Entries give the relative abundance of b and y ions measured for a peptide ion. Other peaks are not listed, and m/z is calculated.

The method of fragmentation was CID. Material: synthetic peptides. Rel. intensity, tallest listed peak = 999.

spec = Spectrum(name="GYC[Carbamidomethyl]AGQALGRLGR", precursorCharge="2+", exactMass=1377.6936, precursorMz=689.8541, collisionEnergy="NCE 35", x=[221.092,232.140,336.219,345.224,381.123,435.767,452.160,464.278,499.796,501.326,509.181,517.745,558.347,574.287,579.812,637.240,661.343,671.431,708.277,742.468,821.361,870.527,878.383,927.548,998.585,1034.484,1147.568,1158.616,1204.589], intensity=[101,228,25,471,559,91,166,388,680,131,158,85,412,73,999,223,266,869,230,329,180,93,75,260,167,619,204,69,813], label=["b2","y2","y6^2+","y3","b3","y8^2+","b4","y9^2+","y10^2+","y4","b5","b10^2+","y5","b11^2+","y11^2+","b6","y12^2+","y6","b7","y7","b8","y8","b9","y9","y10","b10","b11","y11","b12"])

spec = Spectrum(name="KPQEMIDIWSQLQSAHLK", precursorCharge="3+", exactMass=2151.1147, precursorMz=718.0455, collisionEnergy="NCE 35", x=[226.155,242.132,260.197,278.166,342.195,354.214,364.194,397.256,398.737,421.707,462.767,468.293,478.250,483.256,506.283,555.325,571.289,599.322,614.297,655.864,678.834,683.383,713.378,727.381,735.376,796.468,799.406,835.440,842.408,878.440,899.961,924.526,946.970,955.492,963.991,1003.512,1011.558,1012.517,1141.571,1197.637,1228.603,1310.722,1356.662,1425.749,1469.746,1538.833,1669.873,1755.873], intensity=[49,35,86,12,28,31,18,151,70,21,45,158,40,40,219,549,237,395,186,264,178,802,7,126,137,550,74,73,456,35,132,342,315,999,146,410,653,670,263,128,95,13,69,7,20,4,3,7], label=["b2","b4^2+","y2","y5^2+","y6^2+","b3","b6^2+","y3","y7^2+","b7^2+","y8^2+","y4","b8^2+","b4","y9^2+","y5","b9^2+","y10^2+","b5","y11^2+","b11^2+","y6","y12^2+","b6","b12^2+","y7","b13^2+","y14^2+","b7","b15^2+","y15^2+","y8","b16^2+","b8","y16^2+","b17^2+","y9","y17^2+","b9","y10","b10","y11","b11","y12","b12","y13","y14","b15"])

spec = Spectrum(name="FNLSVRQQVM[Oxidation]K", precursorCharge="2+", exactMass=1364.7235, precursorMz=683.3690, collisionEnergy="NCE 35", x=[262.119,294.148,325.171,359.206,375.203,393.217,403.221,423.235,452.755,462.235,487.264,496.271,521.275,536.799,552.813,561.303,610.316,649.334,717.404,805.435,845.463,904.503,973.521,991.535,1072.590,1104.619,1218.662,1219.625], intensity=[259,230,28,6,85,80,14,40,17,40,72,121,226,170,394,90,227,75,186,217,201,136,361,302,999,114,28,269], label=["b2","y2","y5^2+","b6^2+","b3","y3","y6^2+","b7^2+","y7^2+","b4","b8^2+","y8^2+","y4","b9^2+","y9^2+","b5","b10^2+","y5","b6","y6","b7","y7","b8","y8","b9","y9","y10","b10"])

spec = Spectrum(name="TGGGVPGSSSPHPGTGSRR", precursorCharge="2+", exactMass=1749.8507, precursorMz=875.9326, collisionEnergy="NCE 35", x=[273.119,331.220,372.188,418.252,469.241,475.274,482.757,511.239,526.273,569.789,576.321,588.276,613.294,613.305,633.343,638.799,641.816,667.310,690.342,700.326,730.395,739.877,768.387,787.358,788.877,796.898,867.454,964.507,1021.470,1051.539,1118.522,1138.571,1175.544,1225.603,1276.592,1282.625,1333.613,1379.677,1420.645,1535.767,1576.746], intensity=[23,5,35,3,6,3,21,12,23,19,12,3,21,21,41,5,2,10,355,15,124,25,44,30,45,48,999,43,199,40,16,5,10,15,20,4,6,17,5,12,128], label=["b4","y2","b5","y3","b6","y4","y9^2+","b12^2+","y10^2+","y11^2+","y5","b14^2+","b8","y12^2+","y6","b15^2+","y13^2+","b16^2+","y14^2+","b9","y7","y15^2+","y16^2+","b10","b18^2+","y17^2+","y8","y9","b12","y10","b13","y11","b14","y12","b15","y13","b16","y14","b17","y16","b18"])

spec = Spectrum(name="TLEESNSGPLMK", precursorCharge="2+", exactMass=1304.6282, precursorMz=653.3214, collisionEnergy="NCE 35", x=[215.139,278.153,316.675,344.182,391.237,417.213,473.224,488.290,545.312,546.255,560.256,602.798,632.344,674.299,746.387,761.331,818.353,833.419,915.405,962.461,1028.490,1091.504,1159.530,1204.588], intensity=[193,125,8,107,19,26,134,290,335,410,87,61,256,46,227,100,73,489,10,527,107,999,204,1], label=["b2","y2","y6^2+","b3","y3","y8^2+","b4","y4","y5","y10^2+","b5","y11^2+","y6","b6","y7","b7","b8","y8","b9","y9","b10","y10","b11","y11"])

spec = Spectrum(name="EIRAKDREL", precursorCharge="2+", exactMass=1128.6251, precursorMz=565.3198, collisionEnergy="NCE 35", x=[243.134,299.687,357.201,366.206,399.235,417.246,435.251,444.257,470.272,499.773,500.799,532.273,598.367,660.367,713.394,731.405,869.495,1000.590], intensity=[7,1,5,4,33,291,135,110,13,127,999,44,19,11,209,61,3,1], label=["b2","b5^2+","b6^2+","y6^2+","b3","y3","b7^2+","y7^2+","b4","b8^2+","y8^2+","y4","b5","y5","b6","y6","b7","y8"])

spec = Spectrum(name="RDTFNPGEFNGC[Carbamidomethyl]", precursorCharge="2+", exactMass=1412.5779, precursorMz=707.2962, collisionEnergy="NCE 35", x=[236.070,272.135,350.113,366.177,373.183,459.209,497.181,520.251,532.743,589.765,626.224,634.294,683.245,731.347,780.298,788.369,894.341,917.411,1041.409,1064.480,1142.457,1178.522,1235.544], intensity=[37,10,46,10,11,8,156,179,7,10,32,999,25,22,888,41,164,410,11,149,11,91,57], label=["y2","b2","y3","b6^2+","b3","b8^2+","y4","b4","b9^2+","b10^2+","y5","b5","y6","b6","y7","b7","y8","b8","y9","b9","y10","b10","b11"])

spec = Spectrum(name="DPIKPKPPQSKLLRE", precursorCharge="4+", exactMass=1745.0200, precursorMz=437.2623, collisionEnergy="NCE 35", x=[148.060,209.126,213.087,220.146,227.143,249.157,265.668,276.163,304.162,324.194,326.171,329.716,340.211,356.545,363.541,373.232,388.737,406.240,417.246,431.594,443.934,454.266,474.293,481.629,485.788,501.293,511.987,530.330,533.663,534.314,544.338,544.809,551.319,598.362,608.856,646.888,658.425,665.398,679.414,710.935,745.457,767.477,776.466,799.991,873.515,873.519,970.568,1067.621], intensity=[126,18,155,3,47,16,77,29,51,49,62,41,54,467,120,83,164,121,329,175,46,31,363,21,302,160,280,293,247,999,267,250,66,75,73,541,16,7,32,19,26,1,6,1,4,4,2,11], label=["y1","y3^2+","b2","y5^3+","b6^3+","y6^3+","y4^2+","b5^2+","y2","y8^3+","b3","y5^2+","b6^2+","y9^3+","b10^3+","y6^2+","b7^2+","b11^3+","y3","y11^3+","b12^3+","b4","y12^3+","b13^3+","y8^2+","b9^2+","y13^3+","y4","b14^3+","y9^2+","y14^3+","b10^2+","b5","y10^2+","b11^2+","y11^2+","y5","b12^2+","b6","y12^2+","y6","y13^2+","b7","b14^2+","y7","b8","y8","y9"])

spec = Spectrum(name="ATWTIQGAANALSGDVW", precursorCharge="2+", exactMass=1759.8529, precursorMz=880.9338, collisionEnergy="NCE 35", x=[304.166,359.171,419.193,460.219,476.214,563.246,573.303,676.330,701.362,747.367,758.383,829.420,861.410,900.457,932.447,1003.484,1014.500,1060.506,1085.537,1188.564,1198.621,1285.654,1301.648,1342.675,1402.696,1457.702,1556.770,1588.775], intensity=[87,177,17,104,129,416,365,572,333,244,129,498,638,360,582,95,204,671,340,999,743,200,164,45,180,401,316,2], label=["y2","b3","y3","b4","y4","y5","b5","y6","b6","y7","b7","b8","y8","b9","y9","y10","b10","y11","b11","y12","b12","b13","y13","b14","y14","b15","b16","y15"])

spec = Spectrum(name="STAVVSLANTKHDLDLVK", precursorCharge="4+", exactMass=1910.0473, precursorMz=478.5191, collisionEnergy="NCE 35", x=[147.113,180.136,189.087,237.650,246.181,260.124,280.492,294.192,323.191,351.705,356.873,359.193,359.265,394.887,403.891,418.566,420.235,442.233,456.261,458.261,474.292,484.282,485.272,534.806,545.293,551.317,555.965,574.996,587.376,588.988,591.828,605.333,608.679,627.346,658.377,683.888,702.403,719.388,727.404,729.414,776.902,776.938,826.473,833.444,839.462,843.457,861.991,912.515,944.505,967.557,1068.605,1182.648,1209.659], intensity=[3,1,38,1,3,8,1,2,3,4,2,24,24,13,3,35,9,3,25,8,1,3,30,15,11,168,8,999,12,13,91,9,38,116,2,18,6,2,67,4,62,62,5,3,4,1,1,1,1,1,1,1,1], label=["y1","y3^2+","b2","y4^2+","y2","b3","y7^3+","y5^2+","y8^3+","y6^2+","y9^3+","b4","y3","y10^3+","b12^3+","y11^3+","y7^2+","b13^3+","y12^3+","b5","y4","y8^2+","y13^3+","y9^2+","b6","y15^3+","b16^3+","y16^3+","y5","b17^3+","y10^2+","b12^2+","y17^3+","y11^2+","b7","y12^2+","y6","b14^2+","y13^2+","b8","b15^2+","y14^2+","y15^2+","b16^2+","y7","b9","y16^2+","y17^2+","b10","y8","y9","y10","b12"])